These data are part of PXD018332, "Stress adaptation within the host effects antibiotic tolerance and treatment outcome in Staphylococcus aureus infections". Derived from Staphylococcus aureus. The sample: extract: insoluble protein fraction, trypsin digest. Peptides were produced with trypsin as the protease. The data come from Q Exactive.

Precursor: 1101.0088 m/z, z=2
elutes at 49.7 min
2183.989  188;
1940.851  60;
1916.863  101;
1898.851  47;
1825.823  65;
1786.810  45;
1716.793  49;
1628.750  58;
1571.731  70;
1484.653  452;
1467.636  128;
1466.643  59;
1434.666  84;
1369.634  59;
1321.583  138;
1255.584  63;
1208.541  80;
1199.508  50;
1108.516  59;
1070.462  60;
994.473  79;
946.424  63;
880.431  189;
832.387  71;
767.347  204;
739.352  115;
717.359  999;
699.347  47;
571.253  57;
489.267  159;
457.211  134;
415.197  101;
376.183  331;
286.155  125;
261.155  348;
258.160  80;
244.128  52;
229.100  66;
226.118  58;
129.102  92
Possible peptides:
  VWEASGHLNNFNDPMIDNK (0.99)
Elemental formula: C96H141N27O31S | Theoretical neutral mass: 2200.0008 Da | Intensity explained: 88% | Bond coverage: 14 of 18 | Species: Staphylococcus aureus | Measured neutral mass: 2200.003 Da | Order not shown by the fragments: V1-W2, A4-S5, P14-M15, N18-K19
Interpreted peaks:
2183.989  188 unassigned;
1940.851  60 b17;
1916.863  101 unassigned;
1898.851  47 unassigned;
1825.823  65 b16;
1786.810  45 y16;
1716.793  49 unassigned;
1628.750  58 y14;
1571.731  70 y13;
1484.653  452 b13;
1467.636  128 b13-NH3;
1466.643  59 b13-H2O;
1434.666  84 y12;
1369.634  59 b12;
1321.583  138 y11;
1255.584  63 b11;
1208.541  80 unassigned;
1199.508  50 unassigned;
1108.516  59 b10;
1070.462  60 unassigned;
994.473  79 b9;
946.424  63 y8;
880.431  189 b8;
832.387  71 y7;
767.347  204 b7;
739.352  115 a7;
717.359  999 y6;
699.347  47 y6-H2O;
571.253  57 int(PMIDN);
489.267  159 y4;
457.211  134 int(DPMI);
415.197  101 b3;
376.183  331 y3;
286.155  125 b2;
261.155  348 y2;
258.160  80 a2;
244.128  52 y2-NH3;
229.100  66 int(PM);
226.118  58 unassigned;
129.102  92 y1-H2O